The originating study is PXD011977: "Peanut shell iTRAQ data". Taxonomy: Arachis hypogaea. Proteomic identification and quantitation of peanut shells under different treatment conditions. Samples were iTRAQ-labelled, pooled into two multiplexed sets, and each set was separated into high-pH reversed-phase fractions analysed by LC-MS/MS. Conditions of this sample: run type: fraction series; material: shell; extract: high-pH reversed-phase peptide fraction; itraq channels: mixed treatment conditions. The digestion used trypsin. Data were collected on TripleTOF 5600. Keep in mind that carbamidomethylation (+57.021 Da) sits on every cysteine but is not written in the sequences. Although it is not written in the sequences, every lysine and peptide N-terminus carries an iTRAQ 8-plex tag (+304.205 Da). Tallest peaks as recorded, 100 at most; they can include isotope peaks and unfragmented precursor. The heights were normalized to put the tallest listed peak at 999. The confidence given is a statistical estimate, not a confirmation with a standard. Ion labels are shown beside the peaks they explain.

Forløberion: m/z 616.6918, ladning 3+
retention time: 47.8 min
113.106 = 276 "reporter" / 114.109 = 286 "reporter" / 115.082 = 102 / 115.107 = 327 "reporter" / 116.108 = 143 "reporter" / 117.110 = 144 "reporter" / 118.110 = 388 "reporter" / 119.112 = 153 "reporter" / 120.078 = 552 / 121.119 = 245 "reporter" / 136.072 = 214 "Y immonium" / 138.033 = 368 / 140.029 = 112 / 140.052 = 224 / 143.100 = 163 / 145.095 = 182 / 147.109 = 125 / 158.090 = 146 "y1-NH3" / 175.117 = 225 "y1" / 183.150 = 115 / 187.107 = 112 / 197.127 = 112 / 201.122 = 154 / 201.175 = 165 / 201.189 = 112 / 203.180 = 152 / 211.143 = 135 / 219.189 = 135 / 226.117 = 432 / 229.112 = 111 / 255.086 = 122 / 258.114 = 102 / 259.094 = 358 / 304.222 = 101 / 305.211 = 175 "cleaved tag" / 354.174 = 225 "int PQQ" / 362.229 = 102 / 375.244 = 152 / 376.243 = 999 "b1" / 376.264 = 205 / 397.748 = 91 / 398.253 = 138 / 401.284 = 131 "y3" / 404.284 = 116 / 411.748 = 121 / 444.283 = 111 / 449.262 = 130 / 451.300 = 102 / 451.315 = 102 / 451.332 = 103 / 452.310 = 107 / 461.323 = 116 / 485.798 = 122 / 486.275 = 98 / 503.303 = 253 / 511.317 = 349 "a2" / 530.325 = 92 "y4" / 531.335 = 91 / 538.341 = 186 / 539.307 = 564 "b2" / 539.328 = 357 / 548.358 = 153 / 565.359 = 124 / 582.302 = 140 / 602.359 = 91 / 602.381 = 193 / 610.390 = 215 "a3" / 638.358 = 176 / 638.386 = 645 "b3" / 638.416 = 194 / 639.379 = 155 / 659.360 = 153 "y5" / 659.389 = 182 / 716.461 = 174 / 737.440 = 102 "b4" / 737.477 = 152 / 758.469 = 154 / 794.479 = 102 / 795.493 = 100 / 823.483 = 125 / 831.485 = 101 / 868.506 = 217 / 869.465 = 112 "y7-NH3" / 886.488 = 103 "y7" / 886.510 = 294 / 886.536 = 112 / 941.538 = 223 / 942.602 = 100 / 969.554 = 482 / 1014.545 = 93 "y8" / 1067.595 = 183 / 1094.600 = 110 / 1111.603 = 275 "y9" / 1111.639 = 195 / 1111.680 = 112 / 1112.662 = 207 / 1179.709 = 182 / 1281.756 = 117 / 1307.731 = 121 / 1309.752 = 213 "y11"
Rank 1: AYVVPQQVEELLR - 0.99
Modifications: only the fixed ones
Elemental formula: C77[13C]7H138N21[15N]O24
Calculated monoisotopic mass: 1847.0460 Da
Mass error: +4.1 ppm
Share of listed intensity explained: 37%
Bonds covered: 10 of 12
Residues whose order the peaks leave open: Q7-V8